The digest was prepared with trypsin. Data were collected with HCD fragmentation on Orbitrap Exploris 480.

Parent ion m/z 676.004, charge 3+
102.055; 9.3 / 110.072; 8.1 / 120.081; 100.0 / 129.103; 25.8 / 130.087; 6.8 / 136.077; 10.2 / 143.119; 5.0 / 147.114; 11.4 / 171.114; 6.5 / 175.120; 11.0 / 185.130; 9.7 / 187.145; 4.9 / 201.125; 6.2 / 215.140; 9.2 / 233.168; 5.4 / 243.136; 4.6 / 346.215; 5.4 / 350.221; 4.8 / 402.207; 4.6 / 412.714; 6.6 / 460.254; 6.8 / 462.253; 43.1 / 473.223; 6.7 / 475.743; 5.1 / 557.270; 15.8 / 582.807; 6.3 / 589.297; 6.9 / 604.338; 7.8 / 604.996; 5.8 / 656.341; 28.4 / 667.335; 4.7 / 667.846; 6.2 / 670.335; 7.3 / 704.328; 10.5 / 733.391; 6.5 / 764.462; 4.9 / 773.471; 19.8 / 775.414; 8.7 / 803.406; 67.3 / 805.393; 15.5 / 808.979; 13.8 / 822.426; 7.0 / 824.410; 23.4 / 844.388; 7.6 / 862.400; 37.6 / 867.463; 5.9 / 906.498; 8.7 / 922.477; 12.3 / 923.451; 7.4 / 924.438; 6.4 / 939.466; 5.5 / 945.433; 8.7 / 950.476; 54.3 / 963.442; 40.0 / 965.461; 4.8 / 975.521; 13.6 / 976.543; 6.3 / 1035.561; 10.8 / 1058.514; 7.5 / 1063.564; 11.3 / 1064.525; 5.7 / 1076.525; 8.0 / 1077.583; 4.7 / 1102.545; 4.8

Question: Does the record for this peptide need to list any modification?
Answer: No, none to report.

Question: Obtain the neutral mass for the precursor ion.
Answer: The value is 2024.990 Da, the product of (m/z − 1.00728) and 3.

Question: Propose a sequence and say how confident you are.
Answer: LRGDDVFFLTGTDENAQK (0.99)

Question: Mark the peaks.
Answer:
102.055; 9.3 Imm-E / 110.072; 8.1 ? / 120.081; 100.0 Imm-F / 129.103; 25.8 y1-H2O / 130.087; 6.8 y1-NH3 / 136.077; 10.2 ? / 143.119; 5.0 ? / 147.114; 11.4 y1 / 171.114; 6.5 ? / 175.120; 11.0 ? / 185.130; 9.7 ? / 187.145; 4.9 int LT-CO / 201.125; 6.2 ? / 215.140; 9.2 int LT / 233.168; 5.4 ? / 243.136; 4.6 ? / 346.215; 5.4 y3 / 350.221; 4.8 ? / 402.207; 4.6 b7++ / 412.714; 6.6 ? / 460.254; 6.8 y4 / 462.253; 43.1 ? / 473.223; 6.7 y9-H2O++ / 475.743; 5.1 b8++ / 557.270; 15.8 b5 / 582.807; 6.3 b10++ / 589.297; 6.9 y5 / 604.338; 7.8 ? / 604.996; 5.8 ? / 656.341; 28.4 b6 / 667.335; 4.7 ? / 667.846; 6.2 ? / 670.335; 7.3 prec-NH3+++ / 704.328; 10.5 y6 / 733.391; 6.5 ? / 764.462; 4.9 ? / 773.471; 19.8 ? / 775.414; 8.7 a7 / 803.406; 67.3 b7 / 805.393; 15.5 ? / 808.979; 13.8 ? / 822.426; 7.0 ? / 824.410; 23.4 ? / 844.388; 7.6 y8-H2O / 862.400; 37.6 y8 / 867.463; 5.9 ? / 906.498; 8.7 ? / 922.477; 12.3 a8 / 923.451; 7.4 ? / 924.438; 6.4 ? / 939.466; 5.5 ? / 945.433; 8.7 y9-H2O / 950.476; 54.3 b8 / 963.442; 40.0 y9 / 965.461; 4.8 ? / 975.521; 13.6 ? / 976.543; 6.3 ? / 1035.561; 10.8 a9 / 1058.514; 7.5 y10-H2O / 1063.564; 11.3 b9 / 1064.525; 5.7 ? / 1076.525; 8.0 y10 / 1077.583; 4.7 ? / 1102.545; 4.8 ?

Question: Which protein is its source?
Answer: Methionine--tRNA ligase (metG, A0A8S0WVU4), residues 67 to 84.

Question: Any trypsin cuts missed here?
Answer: Yes, 1; the enzyme did not cut after R2.